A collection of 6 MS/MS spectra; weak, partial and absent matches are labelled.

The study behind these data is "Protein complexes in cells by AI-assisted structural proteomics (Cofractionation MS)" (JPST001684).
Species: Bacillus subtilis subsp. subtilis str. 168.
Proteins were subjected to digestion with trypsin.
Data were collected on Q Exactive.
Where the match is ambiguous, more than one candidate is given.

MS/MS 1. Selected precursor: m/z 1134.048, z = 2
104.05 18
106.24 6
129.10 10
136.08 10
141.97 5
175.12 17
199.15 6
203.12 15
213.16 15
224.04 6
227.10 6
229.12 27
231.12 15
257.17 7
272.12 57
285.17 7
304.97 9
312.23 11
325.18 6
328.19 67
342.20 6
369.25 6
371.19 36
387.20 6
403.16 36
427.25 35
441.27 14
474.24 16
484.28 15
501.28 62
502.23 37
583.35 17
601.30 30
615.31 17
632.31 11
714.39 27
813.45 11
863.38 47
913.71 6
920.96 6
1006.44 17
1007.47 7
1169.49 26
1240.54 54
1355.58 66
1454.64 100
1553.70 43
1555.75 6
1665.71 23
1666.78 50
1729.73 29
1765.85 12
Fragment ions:
| m/z | ion |
|---|---|
| 104.05 | immonium M |
| 136.08 | immonium Y |
| 175.12 | y1 |
| 203.12 | a2 |
| 213.16 | int(VL) |
| 231.12 | b2 |
| 272.12 | int(VDG) |
| 312.23 | int(VVL) |
| 369.25 | int(GVVL) |
| 371.19 | int(VDGV) |
| 387.20 | y3-NH3 |
| 403.16 | b4 |
| 427.25 | int(LVVD) |
| 474.24 | a5 |
| 501.28 | y4 |
| 502.23 | b5 |
| 601.30 | b6 |
| 632.31 | y5 |
| 714.39 | b7 |
| 813.45 | b8 |
| 863.38 | y7 |
| 1006.44 | y8 |
| 1169.49 | y9 |
| 1240.54 | y10 |
| 1355.58 | y11 |
| 1454.64 | y12 |
| 1553.70 | y13 |
| 1666.78 | y14 |
| 1765.85 | y15 |
Top candidate: MVDGVVLVVDAYE[+14.0157]GC[+71.0371]MPQTR (confidence 40%)

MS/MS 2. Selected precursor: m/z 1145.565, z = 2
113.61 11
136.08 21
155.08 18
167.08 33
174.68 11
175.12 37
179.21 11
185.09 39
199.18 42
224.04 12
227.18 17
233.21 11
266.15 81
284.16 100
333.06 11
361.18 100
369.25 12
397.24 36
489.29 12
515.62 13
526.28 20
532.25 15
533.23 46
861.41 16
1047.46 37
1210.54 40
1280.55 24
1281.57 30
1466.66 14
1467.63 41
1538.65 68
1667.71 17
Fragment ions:
| m/z | ion |
|---|---|
| 136.08 | immonium Y |
| 167.08 | int(PS-H2O) |
| 175.12 | y1 |
| 185.09 | int(PS) |
| 199.18 | a2 |
| 227.18 | b2 |
| 266.15 | int(PSV-H2O) |
| 284.16 | int(PSV) |
| 361.18 | y3 |
| 397.24 | int(IPSV) |
| 526.28 | int(PSVLE) |
| 533.23 | y5 |
| 861.41 | y8 |
| 1047.46 | y10 |
| 1210.54 | y11 |
| 1281.57 | y12 |
| 1467.63 | y14 |
| 1538.65 | y15 |
| 1667.71 | y16 |
Top candidate: LIPSVLEAGEAYGETNIGN(+0.98)GER (confidence 95%)
Share of listed intensity explained: 83%
Source protein: Arginine--tRNA ligase (argS, P46906)
Species: Bacillus subtilis
Stretches of unproven order: P3-L6, G9-E10, G13-E14, T15-I17, G18-N19, G20-E21

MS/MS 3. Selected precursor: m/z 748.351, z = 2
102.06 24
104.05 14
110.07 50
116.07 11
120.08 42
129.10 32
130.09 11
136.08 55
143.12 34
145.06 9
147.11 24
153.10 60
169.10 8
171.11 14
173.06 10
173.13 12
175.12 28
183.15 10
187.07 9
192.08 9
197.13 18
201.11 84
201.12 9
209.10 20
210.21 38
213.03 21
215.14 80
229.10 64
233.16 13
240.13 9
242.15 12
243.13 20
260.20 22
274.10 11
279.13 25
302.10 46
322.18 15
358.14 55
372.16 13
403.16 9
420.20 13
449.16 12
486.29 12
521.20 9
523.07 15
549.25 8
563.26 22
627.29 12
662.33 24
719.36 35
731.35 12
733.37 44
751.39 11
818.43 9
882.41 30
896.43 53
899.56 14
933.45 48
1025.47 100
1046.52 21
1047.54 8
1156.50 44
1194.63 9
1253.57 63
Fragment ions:
| m/z | ion |
|---|---|
| 102.06 | a1 |
| 104.05 | immonium M |
| 136.08 | immonium Y |
| 175.12 | y1 |
| 215.14 | a2 |
| 243.13 | b2 |
| 322.18 | b3-H2O |
| 358.14 | int(PME) |
| 420.20 | y3 |
| 563.26 | y4 |
| 627.29 | y10^2 |
| 662.33 | y5 |
| 733.37 | y6 |
| 896.43 | y7 |
| 933.45 | b8 |
| 1025.47 | y8 |
| 1156.50 | y9 |
| 1253.57 | y10 |
Top candidate: ELPMEYAVE(+14.02)MNR (confidence 90%)
Share of listed intensity explained: 43%
Source protein: Iron-sulfur cluster assembly protein SufB (sufB, O32162)
Species: Bacillus subtilis
Stretches of unproven order: E1-L2, M10-N11

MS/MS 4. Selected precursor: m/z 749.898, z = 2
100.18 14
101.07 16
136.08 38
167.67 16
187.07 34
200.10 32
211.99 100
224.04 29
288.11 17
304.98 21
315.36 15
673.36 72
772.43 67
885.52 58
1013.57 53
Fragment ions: -
Top candidate: not identified

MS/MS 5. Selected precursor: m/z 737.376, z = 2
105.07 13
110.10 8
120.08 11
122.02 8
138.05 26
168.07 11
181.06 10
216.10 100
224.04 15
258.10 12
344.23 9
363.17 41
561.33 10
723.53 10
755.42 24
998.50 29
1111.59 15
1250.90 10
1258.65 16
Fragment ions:
| m/z | ion |
|---|---|
| 120.08 | immonium F |
| 216.10 | b2 |
| 363.17 | b3 |
| 561.33 | y5 |
| 755.42 | y7 |
| 998.50 | y9 |
| 1111.59 | y10 |
| 1258.65 | y11 |
Top candidate: SQFLQN(+0.98)GHSVLSR (confidence 85%); or SQFLQ(+0.98)NGHSVLSR (confidence 5%)
Too few site-determining ions to place the modification firmly.
Share of listed intensity explained: 65%
Source protein: Leucine dehydrogenase (yqiT, P54531)
Species: Bacillus subtilis
Stretches of unproven order: S1-Q2, Q5-N6, G7-H8, S9-R13

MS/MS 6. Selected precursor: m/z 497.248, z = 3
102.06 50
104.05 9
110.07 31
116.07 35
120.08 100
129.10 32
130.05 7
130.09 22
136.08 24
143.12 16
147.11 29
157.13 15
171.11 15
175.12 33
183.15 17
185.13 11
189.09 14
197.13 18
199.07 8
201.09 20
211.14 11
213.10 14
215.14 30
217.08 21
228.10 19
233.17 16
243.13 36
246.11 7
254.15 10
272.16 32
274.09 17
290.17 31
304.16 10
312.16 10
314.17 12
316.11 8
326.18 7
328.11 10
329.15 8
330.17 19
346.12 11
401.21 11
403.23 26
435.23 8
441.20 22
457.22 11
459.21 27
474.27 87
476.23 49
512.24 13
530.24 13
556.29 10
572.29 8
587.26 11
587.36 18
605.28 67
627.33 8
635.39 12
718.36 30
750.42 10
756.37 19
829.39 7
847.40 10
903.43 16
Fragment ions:
| m/z | ion |
|---|---|
| 102.06 | immonium E |
| 129.10 | y1-H2O |
| 130.09 | y1-NH3 |
| 147.11 | y1 |
| 215.14 | a2 |
| 243.13 | b2 |
| 272.16 | y2-H2O |
| 290.17 | y2 |
| 312.16 | b3-H2O |
| 314.17 | int(EIA) |
| 316.11 | int(EGE) |
| 328.11 | int(ESE-H2O) |
| 330.17 | b3 |
| 346.12 | int(ESE) |
| 401.21 | y3-H2O |
| 441.20 | b4-H2O |
| 459.21 | b4 |
| 476.23 | y4 |
| 572.29 | b5 |
| 587.26 | y5-H2O |
| 605.28 | y5 |
| 718.36 | y6 |
| 829.39 | y7-H2O |
| 847.40 | y7 |
Top candidate: IESEIAELEGEE(+14.02)K (confidence 90%)
Share of listed intensity explained: 43%
Source protein: Ribosome-binding ATPase YchF (ychF, P37518)
Species: Bacillus subtilis
Stretches of unproven order: I1-E2, G10-E11